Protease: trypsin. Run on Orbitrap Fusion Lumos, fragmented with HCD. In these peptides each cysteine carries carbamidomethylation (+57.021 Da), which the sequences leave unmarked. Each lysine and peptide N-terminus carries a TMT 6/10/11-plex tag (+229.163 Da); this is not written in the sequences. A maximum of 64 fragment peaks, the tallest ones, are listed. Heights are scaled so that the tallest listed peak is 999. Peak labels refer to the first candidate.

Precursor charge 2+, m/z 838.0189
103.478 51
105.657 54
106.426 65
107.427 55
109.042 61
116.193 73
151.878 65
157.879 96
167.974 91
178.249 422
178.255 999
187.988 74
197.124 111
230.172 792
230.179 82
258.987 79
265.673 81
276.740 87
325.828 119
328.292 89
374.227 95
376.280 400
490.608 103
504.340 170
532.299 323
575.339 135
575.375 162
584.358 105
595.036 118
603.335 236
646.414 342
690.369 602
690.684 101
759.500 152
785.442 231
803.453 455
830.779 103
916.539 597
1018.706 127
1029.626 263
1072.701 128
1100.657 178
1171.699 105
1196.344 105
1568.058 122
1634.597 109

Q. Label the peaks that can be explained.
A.
y1+ +K 376.280
y3+ +GA 504.340
y4+ +A 575.375
y5+ +A 646.414
y6+ +L 759.500
y9+ +SLL 1072.701
b2+ +SG 374.227
b4+ +SA 532.299
b5+ +A 603.335
b6+ +S 690.369
b7+ +L 803.453
b8+ +L 916.539
b9+ +L 1029.626
b10+ +A 1100.657
b11+ +A 1171.699
b7-H2O+ 785.442
a5+ 575.339
tag ion 230.172

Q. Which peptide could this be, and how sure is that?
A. SGSAASLLLAAGAK
Certainty: 99%

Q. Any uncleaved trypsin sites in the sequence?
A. No missed sites.

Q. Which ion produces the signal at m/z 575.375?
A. The peak at m/z 575.375 is assigned to y4+, which represents the last 4 residues (AGAK), charge 1+.